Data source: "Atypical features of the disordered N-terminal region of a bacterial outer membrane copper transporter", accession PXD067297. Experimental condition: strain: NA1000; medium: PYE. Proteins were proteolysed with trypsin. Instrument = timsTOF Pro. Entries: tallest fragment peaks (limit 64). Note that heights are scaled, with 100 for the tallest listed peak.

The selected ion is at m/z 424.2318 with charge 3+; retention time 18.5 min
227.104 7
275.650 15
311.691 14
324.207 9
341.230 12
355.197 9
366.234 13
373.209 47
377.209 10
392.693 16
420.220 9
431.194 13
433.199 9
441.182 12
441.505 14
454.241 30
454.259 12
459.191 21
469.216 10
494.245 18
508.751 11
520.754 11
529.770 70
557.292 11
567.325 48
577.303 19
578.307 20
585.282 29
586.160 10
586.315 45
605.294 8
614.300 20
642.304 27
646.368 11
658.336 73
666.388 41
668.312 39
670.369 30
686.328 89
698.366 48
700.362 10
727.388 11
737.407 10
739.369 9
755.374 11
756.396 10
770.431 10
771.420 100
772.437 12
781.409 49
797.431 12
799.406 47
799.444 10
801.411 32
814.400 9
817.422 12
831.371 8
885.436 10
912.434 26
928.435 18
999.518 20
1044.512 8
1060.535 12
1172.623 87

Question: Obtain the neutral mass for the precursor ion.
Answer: Neutral mass: 1269.674 Da; formula: (m/z − 1.00728) × 3.

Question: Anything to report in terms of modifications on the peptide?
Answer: The answer is no.

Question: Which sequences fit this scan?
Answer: {"VLARPEMTPEK": "99%"}

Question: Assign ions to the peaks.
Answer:
373.209 y3
605.294 y5
494.245 y8 2+
529.770 y9 2+
586.315 y10 2+
666.388 b6
797.431 b7
355.197 y3-H2O
520.754 y9-H2O 2+
577.303 y10-H2O 2+

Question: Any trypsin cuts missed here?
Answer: Missed sites: 0.

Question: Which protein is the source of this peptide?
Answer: Dephospho-CoA kinase (coaE, P58100), residues 141 to 151.

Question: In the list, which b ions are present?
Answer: b6 and b7.